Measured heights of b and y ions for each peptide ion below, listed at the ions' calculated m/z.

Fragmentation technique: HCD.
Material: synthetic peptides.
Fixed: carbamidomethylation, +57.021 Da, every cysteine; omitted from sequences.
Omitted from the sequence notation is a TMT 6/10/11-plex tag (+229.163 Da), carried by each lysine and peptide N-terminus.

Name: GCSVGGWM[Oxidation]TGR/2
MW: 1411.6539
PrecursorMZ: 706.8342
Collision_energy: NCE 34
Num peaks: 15
175.119 85 y1+
232.140 46 y2+
287.192 38 b1+
333.188 29 y3+
447.222 46 b2+
534.254 50 b3+
633.323 85 b4+
690.344 40 b5+
747.366 100 b6+
780.346 19 y7+
879.414 8 y8+
933.445 79 b7+
966.446 10 y9+
1080.480 19 b8+
1238.550 12 b10+

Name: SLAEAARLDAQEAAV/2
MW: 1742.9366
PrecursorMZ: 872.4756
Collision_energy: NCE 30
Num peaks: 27
118.086 2 y1+
189.123 6 y2+
317.202 14 b1+
389.203 1 y4+
430.286 10 b2+
464.774 7 b7++
501.323 9 b3+
521.316 2 b8++
578.830 64 b9++
614.348 5 b10++
630.366 13 b4+
678.378 13 b11++
701.403 6 b5+
742.899 60 b12++
772.440 5 b6+
778.418 81 b13++
813.936 100 b14++
928.541 2 b7+
1043.548 3 y10+
1114.585 8 y11+
1156.652 6 b9+
1227.689 2 b10+
1243.628 5 y12+
1314.665 7 y13+
1355.748 2 b11+
1427.749 4 y14+
1484.791 2 b12+

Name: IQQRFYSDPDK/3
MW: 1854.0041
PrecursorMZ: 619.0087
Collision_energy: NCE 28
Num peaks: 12
294.681 3 y3++
343.254 2 b1+
376.276 13 y1+
378.240 4 b4++
471.313 2 b2+
491.303 1 y2+
576.822 1 b7++
588.355 46 y3+
599.371 1 b3+
634.335 100 b8++
740.375 4 b10++
756.886 2 y10++

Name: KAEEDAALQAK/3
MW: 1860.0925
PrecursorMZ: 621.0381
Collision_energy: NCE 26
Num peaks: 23
288.189 5 y3++
294.218 3 b1++
329.736 3 b2++
344.731 5 y4++
376.276 31 y1+
394.258 12 b3++
447.313 48 y2+
458.779 12 b4++
516.292 93 b5++
551.811 37 b6++
575.371 63 y3+
587.329 94 b7++
643.871 100 b8++
688.456 30 y4+
707.901 70 b9++
743.419 26 b10++
759.493 13 y5+
830.530 32 y6+
945.557 5 y7+
1031.577 3 b5+
1074.599 5 y8+
1173.652 9 b7+
1286.736 6 b8+

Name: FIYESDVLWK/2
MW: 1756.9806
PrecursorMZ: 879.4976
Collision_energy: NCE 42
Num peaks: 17
376.276 43 y1+
377.239 100 b1+
490.323 49 b2+
562.355 42 y2+
653.386 22 b3+
675.439 18 y3+
774.508 12 y4+
782.429 18 b4+
869.461 5 b5+
889.534 3 y5+
976.567 5 y6+
984.488 66 b6+
1083.556 13 b7+
1105.609 2 y7+
1196.640 5 b8+
1268.672 3 y8+
1381.756 1 y9+